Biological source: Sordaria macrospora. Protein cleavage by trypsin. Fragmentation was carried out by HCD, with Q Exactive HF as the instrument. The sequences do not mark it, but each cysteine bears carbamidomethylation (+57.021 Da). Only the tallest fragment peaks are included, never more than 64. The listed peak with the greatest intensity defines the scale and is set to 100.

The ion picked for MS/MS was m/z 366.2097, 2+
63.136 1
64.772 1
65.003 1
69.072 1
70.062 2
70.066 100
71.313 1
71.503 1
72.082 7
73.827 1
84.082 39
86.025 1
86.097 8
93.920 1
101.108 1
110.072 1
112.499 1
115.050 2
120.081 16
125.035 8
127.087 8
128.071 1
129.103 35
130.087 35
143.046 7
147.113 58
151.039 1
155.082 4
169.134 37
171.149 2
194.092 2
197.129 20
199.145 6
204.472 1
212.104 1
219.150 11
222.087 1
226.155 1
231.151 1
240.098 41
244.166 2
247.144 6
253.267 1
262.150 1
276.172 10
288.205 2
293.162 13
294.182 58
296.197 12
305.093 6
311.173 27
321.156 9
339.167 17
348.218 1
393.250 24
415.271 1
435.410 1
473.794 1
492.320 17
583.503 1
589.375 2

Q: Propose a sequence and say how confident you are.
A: [Formyl]-GGPVVFK - strong, 90%

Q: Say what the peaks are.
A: 70.066 [imm. P], 72.082 [imm. V], 84.082 [imm. K-NH3], 86.025 [b1], 101.108 [imm. K], 115.050 [a2], 120.081 [imm. F], 125.035 [b2-H2O], 127.087 [int GP-CO], 129.103 [y1-H2O], 130.087 [y1-NH3], 143.046 [b2], 147.113 [y1], 155.082 [int GP], 169.134 [int PV-CO], 171.149 [int VV-CO], 197.129 [int PV], 199.145 [int VV], 212.104 [a3], 219.150 [int VF-CO], 222.087 [b3-H2O], 240.098 [b3], 247.144 [int VF], 276.172 [y2-H2O], 294.182 [y2], 296.197 [int PVV], 311.173 [a4], 321.156 [b4-H2O], 339.167 [b4], 393.250 [y3], 492.320 [y4], 589.375 [y5]

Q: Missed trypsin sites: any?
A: Zero.

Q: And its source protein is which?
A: alcohol dehydrogenase (SMACR_02442, A0A8S8ZTK0), residues 19 to 25.

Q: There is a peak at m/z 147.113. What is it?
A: The peak at m/z 147.113 comes from y1, that is, the last residue (K), charge 1+.

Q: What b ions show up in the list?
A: b1, b2, b3 and b4.